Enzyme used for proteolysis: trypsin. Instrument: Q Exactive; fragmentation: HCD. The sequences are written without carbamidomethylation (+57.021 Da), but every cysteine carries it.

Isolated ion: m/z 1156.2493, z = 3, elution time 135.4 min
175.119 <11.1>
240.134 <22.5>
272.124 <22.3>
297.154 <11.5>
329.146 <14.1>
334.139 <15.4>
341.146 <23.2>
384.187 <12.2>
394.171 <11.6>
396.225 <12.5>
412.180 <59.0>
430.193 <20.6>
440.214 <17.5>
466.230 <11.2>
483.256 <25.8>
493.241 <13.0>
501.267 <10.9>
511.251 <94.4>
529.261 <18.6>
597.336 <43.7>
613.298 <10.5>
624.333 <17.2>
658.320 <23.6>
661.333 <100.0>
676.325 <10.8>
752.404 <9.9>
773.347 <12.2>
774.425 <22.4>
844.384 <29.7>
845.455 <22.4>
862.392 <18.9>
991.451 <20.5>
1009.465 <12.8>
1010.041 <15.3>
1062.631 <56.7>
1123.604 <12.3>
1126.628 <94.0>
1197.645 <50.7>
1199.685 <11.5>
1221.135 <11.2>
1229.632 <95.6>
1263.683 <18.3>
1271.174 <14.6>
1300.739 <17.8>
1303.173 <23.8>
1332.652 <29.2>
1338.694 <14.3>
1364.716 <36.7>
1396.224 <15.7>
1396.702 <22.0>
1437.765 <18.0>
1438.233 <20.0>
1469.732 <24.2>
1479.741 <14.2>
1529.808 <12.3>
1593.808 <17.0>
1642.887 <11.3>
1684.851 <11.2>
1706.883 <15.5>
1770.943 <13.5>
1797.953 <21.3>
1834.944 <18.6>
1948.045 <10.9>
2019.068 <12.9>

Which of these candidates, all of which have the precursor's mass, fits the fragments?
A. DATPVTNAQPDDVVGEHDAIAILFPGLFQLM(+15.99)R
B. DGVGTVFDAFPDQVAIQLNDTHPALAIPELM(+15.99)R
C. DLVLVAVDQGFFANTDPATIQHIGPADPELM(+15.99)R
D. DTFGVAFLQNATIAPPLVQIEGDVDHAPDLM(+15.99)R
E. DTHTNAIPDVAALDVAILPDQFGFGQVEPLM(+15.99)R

B, DGVGTVFDAFPDQVAIQLNDTHPALAIPELM(+15.99)R. Compare the matched b and y ions: 1 for A, 27 for B, 3 for C, 1 for D and 2 for E.

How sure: firm
Ion assignments: 175.119 y1, 661.333 y5, 774.425 y6, 845.455 y7, 1126.628 y10, 1263.683 y11, 1364.716 y12, 1479.741 y13, 1593.808 y14, 1706.883 y15, 1834.944 y16, 1948.045 y17, 2019.068 y18, 1010.041 y18^2, 1123.604 y20^2, 1229.632 y22^2, 1303.173 y23^2, 1338.694 y24^2, 1396.224 y25^2, 1469.732 y26^2, 272.124 b3, 329.146 b4, 430.193 b5, 529.261 b6, 676.325 b7, 862.392 b9, 1009.465 b10, 597.336 y5-CH4SO, 1062.631 y10-CH4SO, 1199.685 y11-CH4SO, 1300.739 y12-CH4SO, 1529.808 y14-CH4SO, 1642.887 y15-CH4SO, 1770.943 y16-CH4SO, 1197.645 y22-CH4SO^2, 1221.135 y22-NH3^2, 1271.174 y23-CH4SO^2, 412.180 b5-H2O, 511.251 b6-H2O, 658.320 b7-H2O, 773.347 b8-H2O, 844.384 b9-H2O, 991.451 b10-H2O, 501.267 a6, 334.139 internal-FDA, 341.146 internal-PDQ, 440.214 internal-PDQV, 624.333 internal-PDQVAI